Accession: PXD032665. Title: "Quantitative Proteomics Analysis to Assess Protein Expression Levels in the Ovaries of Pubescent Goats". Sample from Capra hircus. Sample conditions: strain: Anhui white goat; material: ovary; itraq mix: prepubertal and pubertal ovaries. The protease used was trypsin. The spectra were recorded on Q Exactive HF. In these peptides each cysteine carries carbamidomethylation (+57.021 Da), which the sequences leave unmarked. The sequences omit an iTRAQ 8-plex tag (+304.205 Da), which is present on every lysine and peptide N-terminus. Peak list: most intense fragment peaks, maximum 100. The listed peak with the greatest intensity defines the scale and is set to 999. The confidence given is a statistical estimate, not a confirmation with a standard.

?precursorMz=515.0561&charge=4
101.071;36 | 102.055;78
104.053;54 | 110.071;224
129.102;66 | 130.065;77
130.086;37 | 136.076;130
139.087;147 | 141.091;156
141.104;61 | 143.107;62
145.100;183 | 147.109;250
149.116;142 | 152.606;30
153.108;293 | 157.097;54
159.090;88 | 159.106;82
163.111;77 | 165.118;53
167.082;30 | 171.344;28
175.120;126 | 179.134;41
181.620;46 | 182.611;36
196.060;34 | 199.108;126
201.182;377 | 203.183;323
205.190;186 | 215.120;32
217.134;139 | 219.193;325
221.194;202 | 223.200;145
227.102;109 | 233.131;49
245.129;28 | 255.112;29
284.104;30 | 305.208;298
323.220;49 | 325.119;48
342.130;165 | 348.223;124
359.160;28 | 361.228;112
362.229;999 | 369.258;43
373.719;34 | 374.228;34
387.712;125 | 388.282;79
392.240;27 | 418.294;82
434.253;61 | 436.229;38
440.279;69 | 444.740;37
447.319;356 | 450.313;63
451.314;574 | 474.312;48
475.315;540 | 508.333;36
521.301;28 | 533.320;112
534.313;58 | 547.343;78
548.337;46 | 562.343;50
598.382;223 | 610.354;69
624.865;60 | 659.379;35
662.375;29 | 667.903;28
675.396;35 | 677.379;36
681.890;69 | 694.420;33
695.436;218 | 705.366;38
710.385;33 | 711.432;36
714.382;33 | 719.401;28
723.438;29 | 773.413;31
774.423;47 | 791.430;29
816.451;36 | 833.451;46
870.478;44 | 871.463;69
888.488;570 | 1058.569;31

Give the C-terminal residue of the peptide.
K, lysine.

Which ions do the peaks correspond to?
451.31 y1, 598.38 y2, 695.44 y3, 348.22 y3(2+), 362.23 b1, 475.32 b2, 624.87 b6(2+), 681.89 b7(2+), 447.32 a2, 662.38 int DKN, 774.42 int PEDK, 102.06 imm(E), 305.21 cleaved tag

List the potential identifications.
GIPEDKNPFK, 99%

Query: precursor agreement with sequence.
Against the calculated m/z of 515.0594, the error is -6.4 ppm.